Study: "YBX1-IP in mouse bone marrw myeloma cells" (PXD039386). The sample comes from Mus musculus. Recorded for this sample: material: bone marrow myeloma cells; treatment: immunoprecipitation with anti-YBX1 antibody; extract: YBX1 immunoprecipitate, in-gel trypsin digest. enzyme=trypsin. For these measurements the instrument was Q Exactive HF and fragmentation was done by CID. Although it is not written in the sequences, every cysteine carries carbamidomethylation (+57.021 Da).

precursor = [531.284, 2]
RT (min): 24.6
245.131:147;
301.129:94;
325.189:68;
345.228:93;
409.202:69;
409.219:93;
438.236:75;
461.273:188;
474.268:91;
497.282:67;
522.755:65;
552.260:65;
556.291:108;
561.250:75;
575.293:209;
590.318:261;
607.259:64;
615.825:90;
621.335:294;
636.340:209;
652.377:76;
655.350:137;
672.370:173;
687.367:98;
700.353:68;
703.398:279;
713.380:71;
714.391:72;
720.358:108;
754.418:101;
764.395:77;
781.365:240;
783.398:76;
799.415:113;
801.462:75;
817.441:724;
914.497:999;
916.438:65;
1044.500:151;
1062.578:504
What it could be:
1. FPNLESINK [0.99]
Molecular formula: C48H76N12O15 | Calculated mass: 1060.5553 Da | From protein: Erbin (Erbin, Q80TH2) | Position in protein: 810-818 | Protein's organism: Mus musculus | Precursor neutral mass: 1060.553 Da | Residues whose order the peaks leave open: S6-K9
Interpreted peaks:
245.131:147 <b(2)>;
301.129:94 <none>;
325.189:68 <internal-PNL>;
345.228:93 <none>;
409.202:69 <none>;
409.219:93 <y(7) 2+>;
438.236:75 <none>;
461.273:188 <y(4)>;
474.268:91 <none>;
497.282:67 <none>;
522.755:65 <none>;
552.260:65 <none>;
556.291:108 <none>;
561.250:75 <none>;
575.293:209 <none>;
590.318:261 <y(5)>;
607.259:64 <none>;
615.825:90 <none>;
621.335:294 <none>;
636.340:209 <none>;
652.377:76 <none>;
655.350:137 <none>;
672.370:173 <none>;
687.367:98 <none>;
700.353:68 <none>;
703.398:279 <y(6)>;
713.380:71 <none>;
714.391:72 <none>;
720.358:108 <none>;
754.418:101 <none>;
764.395:77 <none>;
781.365:240 <none>;
783.398:76 <b(7)-H2O>;
799.415:113 <none>;
801.462:75 <none>;
817.441:724 <y(7)>;
914.497:999 <y(8)>;
916.438:65 <none>;
1044.500:151 <none>;
1062.578:504 <none>